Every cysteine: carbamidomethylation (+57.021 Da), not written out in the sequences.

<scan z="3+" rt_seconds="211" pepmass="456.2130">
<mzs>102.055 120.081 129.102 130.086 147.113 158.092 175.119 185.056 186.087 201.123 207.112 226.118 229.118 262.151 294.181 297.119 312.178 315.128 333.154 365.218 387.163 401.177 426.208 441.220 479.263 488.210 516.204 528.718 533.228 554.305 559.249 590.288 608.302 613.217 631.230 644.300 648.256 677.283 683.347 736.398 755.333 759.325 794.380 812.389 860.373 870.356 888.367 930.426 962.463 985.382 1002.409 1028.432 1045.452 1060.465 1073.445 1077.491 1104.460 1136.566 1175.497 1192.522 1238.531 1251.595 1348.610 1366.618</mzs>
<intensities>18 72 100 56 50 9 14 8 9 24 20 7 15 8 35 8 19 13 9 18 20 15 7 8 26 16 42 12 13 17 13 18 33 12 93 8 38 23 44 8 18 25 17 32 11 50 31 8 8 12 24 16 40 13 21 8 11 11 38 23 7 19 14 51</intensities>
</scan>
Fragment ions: 129.102 is y1-H2O | 631.230 is b5 | 120.081 is immonium F | 130.086 is y1-NH3 | 1366.618 is precursor | 147.113 is y1 | 870.356 is b7-H2O | 516.204 is b4 | 1045.452 is a9 | 294.181 is y2 | 608.302 is y5 | 888.367 is b7 | 479.263 is y4 | 759.325 is b6 | 1002.409 is b8 | 1073.445 is b9 | 387.163 is b3 | 1251.595 is y10 | 365.218 is y3 | 590.288 is y5-H2O | 102.055 is immonium E | 488.210 is a4 | 401.177 is int DRE | 315.128 is int ENA | 985.382 is b8-NH3 | 528.718 is b9-NH3++ | 613.217 is b5-H2O | 860.373 is a7 | 1136.566 is y9 | 158.092 is int NA-CO | 333.154 is int NAF | 186.087 is int NA | 297.119 is int ENA-H2O | 736.398 is y6 | 962.463 is y8-H2O
Suggested sequence: DDREDKENAFK
How sure: 0.99
PTMs: none; Elemental formula: C56H87N17O23; Monoisotopic mass: 1365.6161 Da; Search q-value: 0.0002; Measured neutral mass: 1365.617 Da; Order taken from the database: none

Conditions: The protease used was trypsin. Spectrometer: Orbitrap Fusion Lumos.